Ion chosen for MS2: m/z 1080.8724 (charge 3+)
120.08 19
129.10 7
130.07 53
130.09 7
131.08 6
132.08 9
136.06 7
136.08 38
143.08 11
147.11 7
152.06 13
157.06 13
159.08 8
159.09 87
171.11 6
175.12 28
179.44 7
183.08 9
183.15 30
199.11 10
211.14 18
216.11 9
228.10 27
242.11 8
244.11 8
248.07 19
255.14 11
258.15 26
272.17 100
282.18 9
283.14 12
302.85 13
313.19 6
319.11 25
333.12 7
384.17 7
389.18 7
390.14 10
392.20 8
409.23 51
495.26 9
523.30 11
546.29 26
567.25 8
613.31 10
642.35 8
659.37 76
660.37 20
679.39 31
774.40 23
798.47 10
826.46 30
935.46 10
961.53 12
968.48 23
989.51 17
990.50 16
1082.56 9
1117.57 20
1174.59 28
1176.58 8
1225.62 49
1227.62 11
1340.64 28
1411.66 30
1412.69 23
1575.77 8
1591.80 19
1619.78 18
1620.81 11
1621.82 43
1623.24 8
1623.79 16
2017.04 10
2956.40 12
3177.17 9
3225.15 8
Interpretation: RTPPAGVFYQGWSATPIAN(deam)GSLGHDIHHPR
How sure: 99%
Next best: none
Modified residues: deamidation on N19; Formula: C146H214N44O41; Calculated mass: 3239.6013 Da; Precursor error: -1.8 ppm; Observed mass: 3239.595 Da; Residues whose order the peaks leave open: R1-T2, P3-A5, G6-V7, W12-T15, P16-I17, G20-L22, G23-H24
Assignments: {"120.08": "immonium F", "131.08": "internal-SA-CO", "136.08": "immonium Y", "159.08": "internal-SA", "159.09": "immonium W", "171.11": "internal-LG", "175.12": "y1", "183.15": "internal-PI-CO", "199.11": "internal-TP", "211.14": "internal-PI", "216.11": "internal-GW-CO", "244.11": "internal-GW", "255.14": "y2-NH3", "258.15": "b2", "272.17": "y2", "282.18": "internal-PIA", "392.20": "y3-NH3", "409.23": "y3", "495.26": "b9++", "523.30": "b5", "546.29": "y4", "613.31": "y11++", "642.35": "y5-NH3", "659.37": "y5", "679.39": "b7", "774.40": "y6", "798.47": "a8", "826.46": "b8", "968.48": "y8", "989.51": "b9", "1117.57": "b10", "1174.59": "b11", "1225.62": "y11", "1340.64": "y12", "1411.66": "y13", "1591.80": "a15", "1619.78": "b15", "1620.81": "precursor++", "1621.82": "y15"}

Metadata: The protein sample was treated with trypsin for digestion. The instrument used was Q Exactive HF.